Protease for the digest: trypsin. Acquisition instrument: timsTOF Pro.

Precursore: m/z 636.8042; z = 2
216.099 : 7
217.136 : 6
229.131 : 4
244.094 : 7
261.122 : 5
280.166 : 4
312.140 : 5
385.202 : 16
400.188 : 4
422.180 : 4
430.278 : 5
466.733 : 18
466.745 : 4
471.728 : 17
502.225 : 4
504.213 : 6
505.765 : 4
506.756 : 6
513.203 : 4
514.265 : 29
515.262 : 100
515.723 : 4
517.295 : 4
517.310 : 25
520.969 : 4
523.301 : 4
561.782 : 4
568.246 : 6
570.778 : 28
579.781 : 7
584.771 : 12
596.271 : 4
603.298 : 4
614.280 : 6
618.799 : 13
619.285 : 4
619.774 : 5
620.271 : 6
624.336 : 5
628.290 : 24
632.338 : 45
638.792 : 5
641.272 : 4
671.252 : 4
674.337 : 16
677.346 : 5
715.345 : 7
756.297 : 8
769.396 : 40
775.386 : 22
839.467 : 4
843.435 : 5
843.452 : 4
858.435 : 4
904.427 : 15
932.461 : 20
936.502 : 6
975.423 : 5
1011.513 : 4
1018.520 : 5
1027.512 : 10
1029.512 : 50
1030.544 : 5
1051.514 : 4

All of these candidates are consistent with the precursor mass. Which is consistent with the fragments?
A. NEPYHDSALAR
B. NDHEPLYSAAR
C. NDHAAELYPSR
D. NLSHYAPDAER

A
Match counts for b and y ions: 14 for A, 1 for B, 1 for C and 1 for D.

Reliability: high, 99%
Fragment assignments: 216.099 (a2), 229.131 (y2-NH3), 244.094 (b2), 261.122 (internal-PY), 385.202 (y7++), 430.278 (y4), 466.733 (y8++), 504.213 (b4), 515.262 (y9++), 517.310 (y5), 570.778 (y10-H2O++), 579.781 (y10++), 628.290 (precursor-NH3++), 632.338 (y6), 641.272 (b5), 756.297 (b6), 769.396 (y7), 932.461 (y8), 1029.512 (y9)